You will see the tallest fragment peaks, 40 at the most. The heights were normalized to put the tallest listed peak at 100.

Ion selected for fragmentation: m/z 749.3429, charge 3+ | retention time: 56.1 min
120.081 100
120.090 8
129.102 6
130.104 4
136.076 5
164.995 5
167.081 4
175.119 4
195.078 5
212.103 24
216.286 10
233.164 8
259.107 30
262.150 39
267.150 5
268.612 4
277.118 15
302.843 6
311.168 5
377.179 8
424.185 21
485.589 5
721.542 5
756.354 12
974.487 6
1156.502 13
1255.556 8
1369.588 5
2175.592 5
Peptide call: (ac)-SFFIENPNVGNNDHLEDSR (confidence 99%)
Theoretical neutral mass: 2245.0036 Da
Matched intensity: 76%
Neutral mass: 2245.007 Da
Order taken from the database: S1-F2, I4-P7, G10-D13, H14-E16
Ions assigned: F immonium at 120.081 | y(1) at 175.119 | internal NP at 212.103 | b(2)-H2O at 259.107 | y(2) at 262.150 | b(2) at 277.118 | internal PNV at 311.168 | y(3) at 377.179 | b(3) at 424.185 | y(6) at 756.354 | y(10) at 1156.502 | y(11) at 1255.556 | y(12) at 1369.588

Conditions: enzyme=trypsin. The instrument was Q Exactive HF.